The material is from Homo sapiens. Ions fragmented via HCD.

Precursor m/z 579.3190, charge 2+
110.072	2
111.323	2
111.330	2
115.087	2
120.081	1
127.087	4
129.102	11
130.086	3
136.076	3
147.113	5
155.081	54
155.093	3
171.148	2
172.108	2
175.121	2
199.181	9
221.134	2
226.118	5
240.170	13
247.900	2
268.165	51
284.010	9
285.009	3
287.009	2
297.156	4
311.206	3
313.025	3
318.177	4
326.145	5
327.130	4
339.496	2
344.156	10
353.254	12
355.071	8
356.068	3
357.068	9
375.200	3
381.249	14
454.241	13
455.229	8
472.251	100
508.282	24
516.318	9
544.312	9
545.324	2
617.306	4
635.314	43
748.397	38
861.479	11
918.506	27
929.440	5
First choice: AAPGILYPGGNK, probability 99%
Modified residues: none
Molecular formula: C53H84N14O15
Calculated monoisotopic mass: 1156.6241 Da
Precursor error: -0.5 ppm
Measured neutral mass: 1156.623 Da
Order not shown by the fragments: G10-N11
Fragment matches: 147.113 = y1; 318.177 = y3; 375.200 = y4; 472.251 = y5; 635.314 = y6; 748.397 = y7; 861.479 = y8; 918.506 = y9; 508.282 = y10 2+; 297.156 = b4; 129.102 = y1-H2O; 130.086 = y1-NH3; 455.229 = y5-NH3; 115.087 = a2; 127.087 = int. PG-CO; 155.081 = int. PG; 226.118 = int. APG; 268.165 = int. PGI; 326.145 = int. PGGN; 381.249 = int. PGIL; 544.312 = int. PGILY; 136.076 = Y immonium